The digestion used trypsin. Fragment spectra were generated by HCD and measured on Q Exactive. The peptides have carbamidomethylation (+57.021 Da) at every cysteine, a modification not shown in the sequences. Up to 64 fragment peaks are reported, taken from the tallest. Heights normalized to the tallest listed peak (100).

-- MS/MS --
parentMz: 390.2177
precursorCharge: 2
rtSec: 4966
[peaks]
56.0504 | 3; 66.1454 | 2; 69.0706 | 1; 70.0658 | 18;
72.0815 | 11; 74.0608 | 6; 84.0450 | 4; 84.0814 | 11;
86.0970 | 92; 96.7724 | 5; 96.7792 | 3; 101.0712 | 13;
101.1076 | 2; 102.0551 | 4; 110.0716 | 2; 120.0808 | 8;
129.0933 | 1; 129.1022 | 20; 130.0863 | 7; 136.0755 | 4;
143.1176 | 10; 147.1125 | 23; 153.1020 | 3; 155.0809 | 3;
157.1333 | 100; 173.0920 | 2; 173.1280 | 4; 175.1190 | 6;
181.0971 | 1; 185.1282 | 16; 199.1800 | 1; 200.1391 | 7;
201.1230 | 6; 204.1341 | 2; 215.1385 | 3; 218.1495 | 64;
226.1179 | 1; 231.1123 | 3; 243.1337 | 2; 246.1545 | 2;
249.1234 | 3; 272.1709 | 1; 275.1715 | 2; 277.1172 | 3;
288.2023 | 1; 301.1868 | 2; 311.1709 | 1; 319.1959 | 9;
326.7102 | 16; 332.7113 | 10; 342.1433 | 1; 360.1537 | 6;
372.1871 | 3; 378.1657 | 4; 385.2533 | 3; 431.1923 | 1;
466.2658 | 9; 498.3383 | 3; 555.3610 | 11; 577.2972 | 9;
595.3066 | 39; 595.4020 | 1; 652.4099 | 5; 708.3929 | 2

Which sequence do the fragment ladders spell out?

From precursor m/z 390.2177 and charge 2+, the neutral mass comes to 778.421 Da.

The y-ion series, read from the C-terminus, with a start of 19.018 (water plus a proton):
y1 147.1125: +128.0947 = K
y2 218.1495: +71.0370 = A
y3 319.1959: +101.0464 = T
y4 466.2658: +147.0699 = F
y5 595.3066: +129.0408 = E
y6 708.3929: +113.0863 = L/I
The gap from the last y ion to the whole peptide (MH+) is 71.04, which corresponds to A

We match the spectrum to AIEFTAK, calculated mass 778.423 Da. The masses do not tell L from I, so that choice is not read from the ladders.

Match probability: 0.99
Peak assignments:
74.06: imm. T
84.05: imm. E-H2O
84.08: imm. K-NH3
86.10: imm. L/I
101.11: imm. K
102.06: imm. E
120.08: imm. F
129.10: y1-H2O
130.09: y1-NH3
147.11: y1
155.08: int(TA-H2O)
157.13: a2
173.09: int(TA)
185.13: b2
200.14: y2-H2O
201.12: y2-NH3
215.14: int(IE-CO)
218.15: y2
231.11: int(FT-H2O)
243.13: int(IE)
249.12: int(FT)
277.12: int(EF)
301.19: y3-H2O
319.20: y3
360.15: int(EFT-H2O)
378.17: int(EFT)
466.27: y4
577.30: y5-H2O
595.31: y5
708.39: y6